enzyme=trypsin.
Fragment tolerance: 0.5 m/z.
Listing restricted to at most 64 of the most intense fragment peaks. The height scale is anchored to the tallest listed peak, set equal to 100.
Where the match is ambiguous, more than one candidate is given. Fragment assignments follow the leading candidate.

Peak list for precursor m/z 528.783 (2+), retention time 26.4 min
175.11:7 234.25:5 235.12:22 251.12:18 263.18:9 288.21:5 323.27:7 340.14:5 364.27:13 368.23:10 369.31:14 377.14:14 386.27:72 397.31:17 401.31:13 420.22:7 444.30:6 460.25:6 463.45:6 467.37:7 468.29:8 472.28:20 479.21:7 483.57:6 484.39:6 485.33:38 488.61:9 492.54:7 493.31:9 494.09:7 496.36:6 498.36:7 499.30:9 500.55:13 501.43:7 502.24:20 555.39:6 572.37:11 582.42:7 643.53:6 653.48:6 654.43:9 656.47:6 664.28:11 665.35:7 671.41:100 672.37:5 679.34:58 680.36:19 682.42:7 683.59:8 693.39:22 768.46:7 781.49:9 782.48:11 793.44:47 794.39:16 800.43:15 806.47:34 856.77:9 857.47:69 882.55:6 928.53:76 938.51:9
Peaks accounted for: y5 671.41, y8 928.53, y3 or b4 386.27, y7 857.47, y4 485.33, y6 800.43, b4-NH3 or y3-NH3 369.31, y6-H2O 782.48, b5 572.37, b4-H2O or y3-H2O 368.23, y5-NH3 or b6-NH3 654.43, y4-NH3 468.29, y4-H2O 467.37, y1 175.11, b7 768.46, b5-NH3 555.39, b8 882.55, y5+i 672.37
ID: KAGEWVPNR
Match confidence: 0.99
Could also be: -
Monoisotopic mass: 1055.5512 Da
Cleavages seen: 7 of 8
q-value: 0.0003